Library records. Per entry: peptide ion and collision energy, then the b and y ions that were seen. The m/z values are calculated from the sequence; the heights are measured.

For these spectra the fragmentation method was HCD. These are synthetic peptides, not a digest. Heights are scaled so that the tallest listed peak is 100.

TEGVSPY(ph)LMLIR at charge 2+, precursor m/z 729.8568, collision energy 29
175.119	8	y1
231.098	21	b2
288.119	35	b3
288.203	5	y2
387.187	10	b4
401.287	2	y3
474.219	6	b5
493.251	47	y7^2+
532.328	4	y4
536.767	42	y8^2+
888.441	2	y6
985.494	78	y7
1072.526	100	y8
1171.594	4	y9
1228.616	21	y10

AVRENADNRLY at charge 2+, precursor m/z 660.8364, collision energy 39
171.113	20	b2
182.081	17	y1
295.165	6	y2
327.214	15	b3
376.190	3	y6^2+
451.266	6	y3
456.257	7	b4
513.757	19	b9^2+
565.309	100	y4
570.299	13	b5
625.318	5	y10^2+
641.337	14	b6
680.336	9	y5
751.373	9	y6
756.363	82	b7
865.416	9	y7
870.406	12	b8
994.459	11	y8

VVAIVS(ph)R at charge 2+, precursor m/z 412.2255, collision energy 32
175.119	32	y1
199.144	100	b2
270.181	21	b3
277.639	3	y4^2+
342.117	3	y2
441.186	3	y3
554.270	6	y4
625.307	31	y5

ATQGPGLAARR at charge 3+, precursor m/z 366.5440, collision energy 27
173.092	11	b2
175.119	7	y1
237.151	3	y4^2+
293.693	2	y5^2+
322.204	7	y6^2+
370.730	29	y7^2+
399.241	100	y8^2+
402.257	1	y3
463.270	74	y9^2+
473.294	3	y4
513.794	13	y10^2+
643.400	2	y6
740.453	1	y7